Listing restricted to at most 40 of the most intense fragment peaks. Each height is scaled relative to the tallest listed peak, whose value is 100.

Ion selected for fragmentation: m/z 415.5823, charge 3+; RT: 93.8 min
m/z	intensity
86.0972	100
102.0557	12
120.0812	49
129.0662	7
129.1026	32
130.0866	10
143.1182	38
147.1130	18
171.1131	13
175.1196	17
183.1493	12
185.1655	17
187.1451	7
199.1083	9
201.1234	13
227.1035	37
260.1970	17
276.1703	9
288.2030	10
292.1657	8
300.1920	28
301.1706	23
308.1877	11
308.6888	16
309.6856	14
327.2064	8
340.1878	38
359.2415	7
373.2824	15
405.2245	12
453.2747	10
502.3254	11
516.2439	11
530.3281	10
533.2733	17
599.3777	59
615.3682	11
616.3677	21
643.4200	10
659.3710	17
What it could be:
- FKEQLPEILK [0.99]
PTMs: none
Molecular formula: C59H97N13O16
Intensity explained: 62%
Bonds covered: 7 of 9
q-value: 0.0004
Taxon: Mus musculus
Precursor neutral mass: 1243.725 Da
Order not fixed by the main ion series: F1-K2, E3-Q4
Interpreted peaks: [(147.1130, "y1"), (260.1970, "y2"), (373.2824, "y3"), (187.1451, "y3++"), (502.3254, "y4"), (599.3777, "y5"), (300.1920, "y5++"), (276.1703, "b2"), (533.2733, "b4"), (129.1026, "y1-H2O"), (130.0866, "y1-NH3"), (516.2439, "b4-NH3"), (199.1083, "int(PE-CO)"), (227.1035, "int(PE)"), (340.1878, "int(LPE)"), (453.2747, "int(LPEI)"), (86.0972, "imm(L/I)"), (102.0557, "imm(E)"), (120.0812, "imm(F)")]

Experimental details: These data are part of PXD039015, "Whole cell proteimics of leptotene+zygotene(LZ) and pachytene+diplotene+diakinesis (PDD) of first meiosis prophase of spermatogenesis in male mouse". The origin of the sample is Mus musculus. enzyme=trypsin. MS instrument: Q Exactive Plus | fragmentation: HCD.